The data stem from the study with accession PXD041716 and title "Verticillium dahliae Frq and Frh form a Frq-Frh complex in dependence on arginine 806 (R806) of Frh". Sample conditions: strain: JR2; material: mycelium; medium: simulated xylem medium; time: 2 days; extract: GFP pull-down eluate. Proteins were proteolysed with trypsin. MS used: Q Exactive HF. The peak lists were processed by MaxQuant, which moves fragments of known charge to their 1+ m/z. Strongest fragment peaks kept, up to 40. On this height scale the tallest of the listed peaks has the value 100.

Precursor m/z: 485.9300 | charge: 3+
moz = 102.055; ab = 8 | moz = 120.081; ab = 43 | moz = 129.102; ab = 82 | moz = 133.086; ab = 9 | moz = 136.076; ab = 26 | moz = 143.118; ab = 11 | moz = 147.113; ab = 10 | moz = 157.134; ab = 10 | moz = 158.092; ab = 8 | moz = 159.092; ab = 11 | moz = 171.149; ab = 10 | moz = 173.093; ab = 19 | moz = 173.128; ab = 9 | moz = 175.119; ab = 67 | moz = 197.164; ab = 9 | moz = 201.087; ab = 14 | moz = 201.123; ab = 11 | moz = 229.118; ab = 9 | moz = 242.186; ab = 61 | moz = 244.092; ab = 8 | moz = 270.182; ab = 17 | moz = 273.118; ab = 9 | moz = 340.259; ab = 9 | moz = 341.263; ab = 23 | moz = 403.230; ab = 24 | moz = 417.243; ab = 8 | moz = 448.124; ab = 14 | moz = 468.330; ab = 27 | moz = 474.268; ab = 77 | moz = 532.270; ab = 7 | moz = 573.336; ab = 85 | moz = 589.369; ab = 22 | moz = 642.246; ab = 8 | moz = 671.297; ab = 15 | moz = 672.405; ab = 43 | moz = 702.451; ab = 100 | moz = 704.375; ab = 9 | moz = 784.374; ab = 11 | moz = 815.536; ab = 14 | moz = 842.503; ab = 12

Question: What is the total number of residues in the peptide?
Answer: 15 residues long.

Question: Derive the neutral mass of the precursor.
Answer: Multiplying (m/z − 1.00728) by 3 gives a neutral mass of 1454.768 Da.

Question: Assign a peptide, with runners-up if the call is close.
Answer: AEGGEVAGIVVALDR [very high]

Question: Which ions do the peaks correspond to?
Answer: imm. E (102.055) | y1-NH3 (158.092) | a2 (173.093) | y1 (175.119) | b2 (201.087) | EGG internal (244.092) | GIV internal (270.182) | y2-NH3 (273.118) | y3 (403.230) | y4 (474.268) | y5 (573.336) | b8 (671.297) | y6 (672.405) | y8 (842.503)

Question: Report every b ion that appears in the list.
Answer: b2 and b8.

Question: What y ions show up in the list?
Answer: y1, y3, y4, y5, y6 and y8.